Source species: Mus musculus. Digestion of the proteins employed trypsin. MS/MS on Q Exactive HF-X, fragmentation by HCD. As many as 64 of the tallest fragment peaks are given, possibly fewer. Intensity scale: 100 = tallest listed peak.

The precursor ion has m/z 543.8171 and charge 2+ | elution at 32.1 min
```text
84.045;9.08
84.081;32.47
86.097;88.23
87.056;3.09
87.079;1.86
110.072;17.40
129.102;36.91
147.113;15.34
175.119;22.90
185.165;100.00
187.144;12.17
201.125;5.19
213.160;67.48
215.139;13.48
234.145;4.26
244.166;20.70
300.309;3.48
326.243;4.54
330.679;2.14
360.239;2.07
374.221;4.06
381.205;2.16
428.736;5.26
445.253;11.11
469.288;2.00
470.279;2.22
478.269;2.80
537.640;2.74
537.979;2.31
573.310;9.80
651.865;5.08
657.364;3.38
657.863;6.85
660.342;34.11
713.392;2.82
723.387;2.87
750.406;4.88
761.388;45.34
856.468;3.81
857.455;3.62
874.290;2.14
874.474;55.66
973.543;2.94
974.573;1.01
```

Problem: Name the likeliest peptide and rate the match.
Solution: LVLTSQAQAR 99%

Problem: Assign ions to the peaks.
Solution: 185.17 (a2) | 86.10 (immonium L/I) | 213.16 (b2) | 874.47 (y8) | 761.39 (y7) | 660.34 (y6) | 175.12 (y1) | 215.14 (int LT) | 187.14 (int LT-CO) | 445.25 (y4) | 573.31 (y5) | 84.05 (immonium Q-NH3) | 428.74 (y8-H2O++) | 326.24 (b3) | 856.47 (y8-H2O) | 857.46 (y8-NH3) | 973.54 (y9) | 478.27 (y9-H2O++) | 330.68 (y6++)

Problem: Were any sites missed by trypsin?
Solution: No site was missed.

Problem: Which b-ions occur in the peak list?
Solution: b2 and b3.

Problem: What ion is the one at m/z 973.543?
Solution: m/z 973.543 represents y9, namely the last 9 residues (VLTSQAQAR), charge 1+.